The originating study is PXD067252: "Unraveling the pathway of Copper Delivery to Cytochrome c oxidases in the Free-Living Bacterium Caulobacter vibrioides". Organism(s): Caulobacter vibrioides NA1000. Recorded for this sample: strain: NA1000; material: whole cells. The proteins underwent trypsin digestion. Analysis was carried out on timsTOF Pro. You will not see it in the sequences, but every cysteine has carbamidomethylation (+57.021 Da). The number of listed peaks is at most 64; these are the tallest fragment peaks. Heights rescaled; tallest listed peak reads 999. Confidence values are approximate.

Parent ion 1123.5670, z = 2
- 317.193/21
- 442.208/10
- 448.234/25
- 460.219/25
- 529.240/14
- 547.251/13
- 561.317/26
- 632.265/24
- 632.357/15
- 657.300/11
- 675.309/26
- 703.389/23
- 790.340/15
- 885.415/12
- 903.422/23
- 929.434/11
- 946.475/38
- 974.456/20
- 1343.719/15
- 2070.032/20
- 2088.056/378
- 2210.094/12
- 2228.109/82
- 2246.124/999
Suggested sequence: GTPGFSGADLANLVNEAALMAAR
Match probability: 0.99
PTMs: none; Chemical formula: C96H156N28O32S; Mass error: +1.5 ppm; Share of listed intensity explained: 93%; Bond coverage: 13 of 22; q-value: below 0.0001; Protein match: ATP-dependent zinc metalloprotease FtsH (ftsH, B8H444); Location: 351-373; Organism: Caulobacter vibrioides; Precursor neutral mass: 2245.119 Da; Order taken from the database: G1-T2, P3-F5, G7-A8, N12-V14, N15-E16, A21-R23
Labelled peaks:
- 317.19: y3
- 448.23: y4
- 561.32: y5
- 632.36: y6
- 703.39: y7
- 946.48: y9
- 1343.72: y13
- 2088.06: y21
- 460.22: b5
- 547.25: b6
- 675.31: b8
- 790.34: b9
- 903.42: b10
- 974.46: b11
- 2070.03: y21-H2O
- 442.21: b5-H2O
- 529.24: b6-H2O
- 657.30: b8-H2O
- 885.42: b10-H2O
- 2246.12: precursor